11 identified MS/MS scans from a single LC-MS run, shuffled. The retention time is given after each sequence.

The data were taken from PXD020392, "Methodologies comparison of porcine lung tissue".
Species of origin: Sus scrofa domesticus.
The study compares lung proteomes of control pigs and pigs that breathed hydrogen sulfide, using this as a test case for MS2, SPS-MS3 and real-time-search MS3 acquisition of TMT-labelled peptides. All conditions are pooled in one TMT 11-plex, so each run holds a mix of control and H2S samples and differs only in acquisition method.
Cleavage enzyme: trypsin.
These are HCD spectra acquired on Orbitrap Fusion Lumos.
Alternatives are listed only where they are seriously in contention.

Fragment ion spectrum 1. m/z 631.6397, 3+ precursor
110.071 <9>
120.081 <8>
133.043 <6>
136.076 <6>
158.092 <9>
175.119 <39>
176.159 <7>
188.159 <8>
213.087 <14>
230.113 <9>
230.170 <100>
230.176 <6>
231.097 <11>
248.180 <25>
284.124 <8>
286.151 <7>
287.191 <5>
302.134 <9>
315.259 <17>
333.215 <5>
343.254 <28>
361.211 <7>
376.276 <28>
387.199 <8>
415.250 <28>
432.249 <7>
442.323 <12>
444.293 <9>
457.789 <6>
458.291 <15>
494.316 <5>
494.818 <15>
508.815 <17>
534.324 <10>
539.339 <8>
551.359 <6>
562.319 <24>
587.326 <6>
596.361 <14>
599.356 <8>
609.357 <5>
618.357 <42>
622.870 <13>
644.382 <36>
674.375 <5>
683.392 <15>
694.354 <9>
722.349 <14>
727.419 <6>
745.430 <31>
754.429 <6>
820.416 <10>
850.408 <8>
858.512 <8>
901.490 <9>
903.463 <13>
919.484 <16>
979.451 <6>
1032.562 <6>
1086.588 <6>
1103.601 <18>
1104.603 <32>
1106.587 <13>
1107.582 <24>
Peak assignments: 376.276 y1, 539.339 y2, 596.361 y3, 683.392 y4, 754.429 y5, 287.191 b1, 415.250 b2, 562.319 b3, 722.349 b4, 850.408 b5, 979.451 b6, 534.324 a3, 694.354 a4, 120.081 imm(F), 133.043 imm(C(cam)), 136.076 imm(Y), 230.170 cleaved tag
Proposed peptides:
1. [TMT6plex]-GQFC[Carbamidomethyl]QEC[Carbamidomethyl]ASGYK[TMT6plex] (confidence 99%)
Probable co-eluting peptide: [TMT6plex]-LVSDTITQR (2+, m/z 631.37): 175.119 y1, 442.323 b2, 618.357 y5, 644.382 b4, 745.430 b5, 820.416 y7, 858.512 b6, 919.484 y8
Elution time: 84.0 minutes

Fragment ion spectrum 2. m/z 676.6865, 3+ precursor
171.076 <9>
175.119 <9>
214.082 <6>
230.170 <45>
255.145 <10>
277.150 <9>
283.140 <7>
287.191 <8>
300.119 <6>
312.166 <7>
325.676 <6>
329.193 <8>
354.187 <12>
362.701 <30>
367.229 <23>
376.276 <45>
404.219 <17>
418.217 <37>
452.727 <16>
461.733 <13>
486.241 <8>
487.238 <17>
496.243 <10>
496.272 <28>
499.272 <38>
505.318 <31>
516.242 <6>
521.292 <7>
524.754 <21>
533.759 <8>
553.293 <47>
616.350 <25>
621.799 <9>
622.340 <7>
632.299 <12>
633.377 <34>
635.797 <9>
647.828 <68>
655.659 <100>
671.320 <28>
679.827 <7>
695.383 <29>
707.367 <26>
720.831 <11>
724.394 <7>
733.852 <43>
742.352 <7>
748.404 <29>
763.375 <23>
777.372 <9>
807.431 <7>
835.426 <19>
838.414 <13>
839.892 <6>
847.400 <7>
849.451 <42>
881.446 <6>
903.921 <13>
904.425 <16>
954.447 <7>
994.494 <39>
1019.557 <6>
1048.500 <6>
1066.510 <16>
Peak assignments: 376.276 y1, 505.318 y2, 633.377 y3, 748.404 y4, 849.451 y5, 1019.557 y7, 367.229 b1, 496.272 b2, 553.293 b3, 277.150 b3++, 325.676 b4++, 707.367 b5, 354.187 b5++, 835.426 b6, 418.217 b6++, 461.733 b7++, 1066.510 b9, 533.759 b9++, 616.350 y3-NH3, 452.727 b7-H2O++, 496.243 b8-H2O++, 1048.500 b9-H2O, 524.754 b9-H2O++, 807.431 a6, 283.140 internal-PGQ, 230.170 cleaved tag
Proposed peptides:
1. [TMT6plex]-HEGPGQSSGITDQEK[TMT6plex] (confidence 99%)
Elution time: 53.3 minutes

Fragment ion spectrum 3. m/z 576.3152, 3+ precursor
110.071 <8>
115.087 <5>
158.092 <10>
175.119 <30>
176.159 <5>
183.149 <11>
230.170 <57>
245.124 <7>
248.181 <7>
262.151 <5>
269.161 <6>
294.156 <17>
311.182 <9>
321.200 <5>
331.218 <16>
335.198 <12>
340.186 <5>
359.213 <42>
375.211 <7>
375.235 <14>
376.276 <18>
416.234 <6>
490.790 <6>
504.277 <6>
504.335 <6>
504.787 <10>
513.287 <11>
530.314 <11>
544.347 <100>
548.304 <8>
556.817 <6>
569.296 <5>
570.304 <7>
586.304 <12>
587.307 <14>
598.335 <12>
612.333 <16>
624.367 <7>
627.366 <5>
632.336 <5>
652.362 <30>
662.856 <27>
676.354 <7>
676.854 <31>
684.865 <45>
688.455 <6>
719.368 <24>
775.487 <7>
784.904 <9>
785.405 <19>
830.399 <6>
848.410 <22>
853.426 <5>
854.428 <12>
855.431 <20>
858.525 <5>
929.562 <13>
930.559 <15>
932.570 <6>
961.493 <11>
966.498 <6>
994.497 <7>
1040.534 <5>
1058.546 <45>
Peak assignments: 175.119 y1, 262.151 y2, 375.235 y3, 504.277 y4, 632.336 y5, 719.368 y6, 848.410 y7, 961.493 y8, 1058.546 y9, 684.865 y12++, 359.213 b1, 513.287 b3, 335.198 b4++, 504.787 b7++, 548.304 b8++, 612.333 b9++, 676.854 b10++, 158.092 y1-NH3, 245.124 y2-NH3, 830.399 y7-H2O, 1040.534 y9-H2O, 676.354 y12-NH3++, 652.362 b4-NH3, 375.211 b5-NH3++, 331.218 a1, 311.182 internal-PGR, 340.186 internal-PLE, 230.170 cleaved tag
Proposed peptides:
1. [TMT6plex]-EPGRPLESQELSR (confidence 99%)
Elution time: 62.4 minutes

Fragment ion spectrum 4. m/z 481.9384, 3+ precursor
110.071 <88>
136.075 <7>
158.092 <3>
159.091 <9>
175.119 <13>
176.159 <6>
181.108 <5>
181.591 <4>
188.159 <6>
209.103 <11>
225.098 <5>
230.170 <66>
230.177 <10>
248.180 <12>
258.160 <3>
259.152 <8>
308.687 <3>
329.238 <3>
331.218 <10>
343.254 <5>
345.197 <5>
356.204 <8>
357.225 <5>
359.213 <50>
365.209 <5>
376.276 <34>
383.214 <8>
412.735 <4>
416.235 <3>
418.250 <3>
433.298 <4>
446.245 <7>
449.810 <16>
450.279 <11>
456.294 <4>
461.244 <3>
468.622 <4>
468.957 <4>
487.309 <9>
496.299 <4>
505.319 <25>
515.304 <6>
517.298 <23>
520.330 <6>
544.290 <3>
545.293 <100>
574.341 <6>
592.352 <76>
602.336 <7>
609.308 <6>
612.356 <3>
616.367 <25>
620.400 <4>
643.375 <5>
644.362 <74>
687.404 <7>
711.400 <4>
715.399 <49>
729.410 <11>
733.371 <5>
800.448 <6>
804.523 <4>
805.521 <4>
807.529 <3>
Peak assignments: 376.276 y1, 505.319 y2, 592.352 y3, 729.410 y4, 365.209 y4++, 800.448 y5, 359.213 b1, 545.293 b2, 644.362 b3, 715.399 b4, 487.309 y2-H2O, 574.341 y3-H2O, 711.400 y4-H2O, 356.204 y4-H2O++, 461.244 b6-H2O++, 331.218 a1, 517.298 a2, 616.367 a3, 687.404 a4, 181.108 internal-AH-CO, 209.103 internal-AH, 225.098 internal-HS, 110.071 imm(H), 159.091 imm(W), 230.170 cleaved tag
Proposed peptides:
1. [TMT6plex]-EWVAHSEK[TMT6plex] (confidence 99%)
Elution time: 64.2 minutes

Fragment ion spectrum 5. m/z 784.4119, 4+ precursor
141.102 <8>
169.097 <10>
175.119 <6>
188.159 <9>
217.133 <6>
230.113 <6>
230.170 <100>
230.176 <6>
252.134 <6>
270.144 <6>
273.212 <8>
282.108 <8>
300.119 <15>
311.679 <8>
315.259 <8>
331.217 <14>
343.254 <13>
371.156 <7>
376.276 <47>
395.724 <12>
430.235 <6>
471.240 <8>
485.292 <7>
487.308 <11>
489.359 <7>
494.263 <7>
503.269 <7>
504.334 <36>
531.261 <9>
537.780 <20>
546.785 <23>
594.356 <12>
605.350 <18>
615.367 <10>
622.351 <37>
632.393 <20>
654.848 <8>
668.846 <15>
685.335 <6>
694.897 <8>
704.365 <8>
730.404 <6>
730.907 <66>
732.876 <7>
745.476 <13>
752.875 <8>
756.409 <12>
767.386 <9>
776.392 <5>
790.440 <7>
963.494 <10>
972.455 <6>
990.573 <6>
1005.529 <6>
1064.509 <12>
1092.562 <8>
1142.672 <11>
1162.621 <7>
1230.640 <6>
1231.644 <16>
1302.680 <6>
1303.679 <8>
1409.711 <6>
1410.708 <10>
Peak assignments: 376.276 y1, 504.334 y2, 632.393 y3, 745.476 y4, 1142.672 y8, 331.217 b1, 485.292 b3, 622.351 b4, 311.679 b4++, 790.440 b6, 395.724 b6++, 1005.529 b8, 503.269 b8++, 1092.562 b9, 546.785 b9++, 668.846 b11++, 704.365 b12++, 732.876 b13++, 776.392 b14++, 487.308 y2-NH3, 615.367 y3-NH3, 430.235 b7-H2O++, 494.263 b8-H2O++, 537.780 b9-H2O++, 767.386 b14-H2O++, 594.356 a4, 141.102 internal-PA-CO, 169.097 internal-PA, 230.113 internal-TQ, 252.134 internal-PAT-H2O, 270.144 internal-PAT, 282.108 internal-PSD-H2O, 300.119 internal-PSD, 371.156 internal-PSDA, 230.170 cleaved tag
Proposed peptides:
1. [TMT6plex]-TPGHPASQSPFAGSPSDAAPATQLQQK[TMT6plex] (confidence 99%)
Elution time: 97.8 minutes

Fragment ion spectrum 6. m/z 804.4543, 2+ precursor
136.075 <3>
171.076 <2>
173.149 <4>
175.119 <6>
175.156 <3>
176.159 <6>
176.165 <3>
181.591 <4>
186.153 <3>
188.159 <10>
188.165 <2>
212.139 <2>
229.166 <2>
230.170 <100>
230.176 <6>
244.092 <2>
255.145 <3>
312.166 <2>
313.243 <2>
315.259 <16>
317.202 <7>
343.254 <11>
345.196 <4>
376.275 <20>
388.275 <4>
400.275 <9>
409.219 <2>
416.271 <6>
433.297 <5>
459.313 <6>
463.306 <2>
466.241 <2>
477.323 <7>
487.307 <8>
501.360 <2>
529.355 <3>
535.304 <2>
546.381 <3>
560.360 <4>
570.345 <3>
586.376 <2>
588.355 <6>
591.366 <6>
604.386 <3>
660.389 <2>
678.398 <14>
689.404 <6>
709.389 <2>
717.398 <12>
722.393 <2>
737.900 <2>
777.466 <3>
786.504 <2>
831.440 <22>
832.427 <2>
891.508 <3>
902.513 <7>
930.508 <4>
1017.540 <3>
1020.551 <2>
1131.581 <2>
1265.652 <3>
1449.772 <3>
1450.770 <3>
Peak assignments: 376.275 y1, 477.323 y2, 591.366 y3, 678.398 y4, 777.466 y5, 891.508 y6, 1020.551 y7, 1265.652 y10, 343.254 b1, 400.275 b2, 487.307 b3, 588.355 b4, 717.398 b5, 831.440 b6, 930.508 b7, 1017.540 b8, 1131.581 b9, 660.389 y4-H2O, 570.345 b4-H2O, 315.259 a1, 459.313 a3, 560.360 a4, 689.404 a5, 902.513 a7, 244.092 internal-EN, 230.170 cleaved tag
Proposed peptides:
1. [TMT6plex]-IGSTENVSNTK[TMT6plex] (confidence 99%)
Elution time: 70.2 minutes

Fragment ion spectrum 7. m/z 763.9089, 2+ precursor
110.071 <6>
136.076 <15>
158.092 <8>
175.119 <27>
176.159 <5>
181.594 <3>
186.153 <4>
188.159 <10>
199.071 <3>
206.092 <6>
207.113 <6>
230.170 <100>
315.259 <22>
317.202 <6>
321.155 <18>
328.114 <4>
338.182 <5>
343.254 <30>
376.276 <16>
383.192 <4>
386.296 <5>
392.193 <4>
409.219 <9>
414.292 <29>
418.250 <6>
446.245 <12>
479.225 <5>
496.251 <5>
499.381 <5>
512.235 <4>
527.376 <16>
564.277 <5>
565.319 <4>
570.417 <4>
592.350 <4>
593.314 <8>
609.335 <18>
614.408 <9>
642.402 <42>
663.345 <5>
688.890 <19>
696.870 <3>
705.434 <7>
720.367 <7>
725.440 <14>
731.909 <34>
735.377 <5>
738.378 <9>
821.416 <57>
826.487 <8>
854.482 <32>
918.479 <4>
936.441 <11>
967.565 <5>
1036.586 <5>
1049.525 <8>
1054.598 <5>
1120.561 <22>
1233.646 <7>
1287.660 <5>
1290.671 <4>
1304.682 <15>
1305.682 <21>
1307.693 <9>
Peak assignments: 175.119 y1, 338.182 y2, 409.219 y3, 496.251 y4, 609.335 y5, 738.378 y6, 343.254 b1, 414.292 b2, 527.376 b3, 642.402 b4, 918.479 b6, 158.092 y1-NH3, 321.155 y2-NH3, 392.193 y3-NH3, 479.225 y4-NH3, 720.367 y6-H2O, 821.416 y7-CH4SO, 936.441 y8-CH4SO, 1049.525 y9-CH4SO, 1120.561 y10-CH4SO, 725.440 b5-CH4SO, 854.482 b6-CH4SO, 967.565 b7-CH4SO, 1054.598 b8-CH4SO, 315.259 a1, 386.296 a2, 499.381 a3, 614.408 a4, 731.909 p-CH4SO++, 136.076 imm(Y), 230.170 cleaved tag
Proposed peptides:
1. [TMT6plex]-LALDM[Oxidation]EISAYR (confidence 99%)
Elution time: 123.2 minutes

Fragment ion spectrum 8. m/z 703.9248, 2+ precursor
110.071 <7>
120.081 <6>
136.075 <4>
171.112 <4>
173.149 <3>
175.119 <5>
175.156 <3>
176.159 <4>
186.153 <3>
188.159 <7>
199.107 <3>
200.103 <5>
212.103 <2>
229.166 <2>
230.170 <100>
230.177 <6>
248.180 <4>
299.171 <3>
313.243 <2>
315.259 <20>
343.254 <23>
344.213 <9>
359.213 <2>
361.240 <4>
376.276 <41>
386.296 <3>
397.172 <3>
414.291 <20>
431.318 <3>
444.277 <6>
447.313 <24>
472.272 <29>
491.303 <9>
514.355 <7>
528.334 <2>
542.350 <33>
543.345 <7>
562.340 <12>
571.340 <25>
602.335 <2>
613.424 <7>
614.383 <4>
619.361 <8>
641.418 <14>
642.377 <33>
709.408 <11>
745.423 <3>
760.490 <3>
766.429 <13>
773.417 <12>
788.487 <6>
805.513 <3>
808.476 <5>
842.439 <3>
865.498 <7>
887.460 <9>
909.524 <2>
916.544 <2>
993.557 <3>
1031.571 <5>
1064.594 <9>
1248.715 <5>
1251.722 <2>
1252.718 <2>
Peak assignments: 376.276 y1, 491.303 y2, 619.361 y3, 766.429 y4, 865.498 y5, 993.557 y6, 1064.594 y7, 343.254 b1, 414.291 b2, 542.350 b3, 641.418 b4, 788.487 b5, 916.544 b6, 1031.571 b7, 602.335 y3-NH3, 315.259 a1, 386.296 a2, 514.355 a3, 613.424 a4, 760.490 a5, 299.171 internal-AQV, 120.081 imm(F), 230.170 cleaved tag
Proposed peptides:
1. [TMT6plex]-IAQVFQDK[TMT6plex] (confidence 99%)
Elution time: 117.3 minutes

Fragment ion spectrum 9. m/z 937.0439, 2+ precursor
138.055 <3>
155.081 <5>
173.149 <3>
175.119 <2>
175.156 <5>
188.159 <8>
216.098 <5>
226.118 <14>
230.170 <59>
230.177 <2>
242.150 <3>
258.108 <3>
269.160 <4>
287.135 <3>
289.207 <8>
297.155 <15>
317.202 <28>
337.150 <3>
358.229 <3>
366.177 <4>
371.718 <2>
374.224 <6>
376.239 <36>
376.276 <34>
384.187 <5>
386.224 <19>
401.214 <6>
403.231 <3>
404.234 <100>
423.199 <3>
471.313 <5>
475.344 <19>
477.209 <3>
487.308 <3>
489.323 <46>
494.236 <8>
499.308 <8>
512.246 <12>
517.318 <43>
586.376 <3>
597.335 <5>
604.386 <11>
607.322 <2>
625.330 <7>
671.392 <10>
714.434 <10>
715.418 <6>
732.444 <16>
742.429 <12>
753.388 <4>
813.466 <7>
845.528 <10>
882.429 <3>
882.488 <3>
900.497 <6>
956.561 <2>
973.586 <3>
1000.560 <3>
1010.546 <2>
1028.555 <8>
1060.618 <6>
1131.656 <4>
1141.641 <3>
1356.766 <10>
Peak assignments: 376.276 y1, 475.344 y2, 604.386 y3, 732.444 y4, 845.528 y5, 973.586 y6, 1060.618 y7, 1131.656 y8, 1356.766 y11, 317.202 b1, 404.234 b2, 517.318 b3, 671.392 b5, 742.429 b6, 813.466 b7, 900.497 b8, 1028.555 b9, 1141.641 b10, 586.376 y3-H2O, 714.434 y4-H2O, 715.418 y4-NH3, 956.561 y6-NH3, 386.224 b2-H2O, 499.308 b3-H2O, 882.488 b8-H2O, 1010.546 b9-H2O, 289.207 a1, 376.239 a2, 489.323 a3, 1000.560 a9, 155.081 internal-PG, 216.098 internal-SQ, 226.118 internal-PGA, 242.150 internal-QI, 258.108 internal-QE, 287.135 internal-ASQ, 297.155 internal-PGAA, 384.187 internal-PGAAS, 512.246 internal-PGAASQ, 230.170 cleaved tag
Proposed peptides:
1. [TMT6plex]-SSIPGAASQIQEVK[TMT6plex] (confidence 99%)
Elution time: 104.8 minutes

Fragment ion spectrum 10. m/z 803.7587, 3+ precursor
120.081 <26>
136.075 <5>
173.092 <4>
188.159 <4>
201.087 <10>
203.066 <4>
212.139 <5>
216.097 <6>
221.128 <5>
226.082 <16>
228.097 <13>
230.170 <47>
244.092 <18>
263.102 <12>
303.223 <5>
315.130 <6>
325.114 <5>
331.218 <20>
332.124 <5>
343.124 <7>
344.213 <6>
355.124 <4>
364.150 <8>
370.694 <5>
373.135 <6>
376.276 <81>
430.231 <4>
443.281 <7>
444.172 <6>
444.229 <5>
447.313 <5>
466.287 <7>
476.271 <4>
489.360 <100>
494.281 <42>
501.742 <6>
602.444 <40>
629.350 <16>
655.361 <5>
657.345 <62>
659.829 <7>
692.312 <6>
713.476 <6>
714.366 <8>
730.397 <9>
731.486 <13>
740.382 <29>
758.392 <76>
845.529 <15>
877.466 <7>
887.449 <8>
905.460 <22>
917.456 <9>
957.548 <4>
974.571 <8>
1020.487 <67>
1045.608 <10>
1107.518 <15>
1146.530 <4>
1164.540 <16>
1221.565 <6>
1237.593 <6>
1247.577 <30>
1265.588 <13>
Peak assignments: 376.276 y1, 489.360 y2, 602.444 y3, 731.486 y4, 845.529 y5, 974.571 y6, 1045.608 y7, 331.218 b1, 494.281 b2, 657.345 b3, 758.392 b4, 905.460 b5, 1020.487 b6, 1107.518 b7, 1164.540 b8, 1265.588 b9, 713.476 y4-H2O, 957.548 y6-NH3, 476.271 b2-H2O, 740.382 b4-H2O, 887.449 b5-H2O, 1146.530 b8-H2O, 1247.577 b9-H2O, 303.223 a1, 466.287 a2, 629.350 a3, 730.397 a4, 877.466 a5, 1237.593 a9, 173.092 internal-AE-CO, 201.087 internal-AE, 203.066 internal-DS, 216.097 internal-EN-CO, 226.082 internal-EN-H2O, 244.092 internal-EN, 263.102 internal-FD, 315.130 internal-AEN, 355.124 internal-ENE-H2O, 364.150 internal-TFD, 373.135 internal-ENE, 444.172 internal-AENE, 120.081 imm(F), 136.075 imm(Y), 230.170 cleaved tag
Proposed peptides:
1. [TMT6plex]-TYYTFDSGTVAENEILK[TMT6plex] (confidence 99%)
Elution time: 141.6 minutes

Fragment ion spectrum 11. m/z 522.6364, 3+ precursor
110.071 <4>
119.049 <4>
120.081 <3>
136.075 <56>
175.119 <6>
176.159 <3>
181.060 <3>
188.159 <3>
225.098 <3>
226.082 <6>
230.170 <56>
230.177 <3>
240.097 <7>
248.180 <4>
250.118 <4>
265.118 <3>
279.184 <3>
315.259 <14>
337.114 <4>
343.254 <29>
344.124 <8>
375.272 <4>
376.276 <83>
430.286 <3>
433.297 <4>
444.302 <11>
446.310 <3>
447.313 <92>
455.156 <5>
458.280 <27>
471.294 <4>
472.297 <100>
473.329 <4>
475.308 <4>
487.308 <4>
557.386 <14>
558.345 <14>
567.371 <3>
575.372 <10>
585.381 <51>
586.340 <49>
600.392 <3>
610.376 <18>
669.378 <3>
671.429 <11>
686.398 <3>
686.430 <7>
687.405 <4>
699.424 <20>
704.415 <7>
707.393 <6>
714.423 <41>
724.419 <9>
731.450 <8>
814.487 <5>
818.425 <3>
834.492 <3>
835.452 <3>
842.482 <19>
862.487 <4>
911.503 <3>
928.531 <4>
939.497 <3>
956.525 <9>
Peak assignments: 376.276 y1, 447.313 y2, 610.376 y3, 724.419 y4, 343.254 b1, 472.297 b2, 585.381 b3, 714.423 b4, 842.482 b5, 956.525 b6, 430.286 y2-NH3, 707.393 y4-NH3, 835.452 y5-NH3, 567.371 b3-H2O, 939.497 b6-NH3, 315.259 a1, 444.302 a2, 557.386 a3, 686.430 a4, 814.487 a5, 928.531 a6, 136.075 imm(Y), 230.170 cleaved tag
Proposed peptides:
1. [TMT6plex]-IEIEQNYAK[TMT6plex] (confidence 99%)
Elution time: 103.1 minutes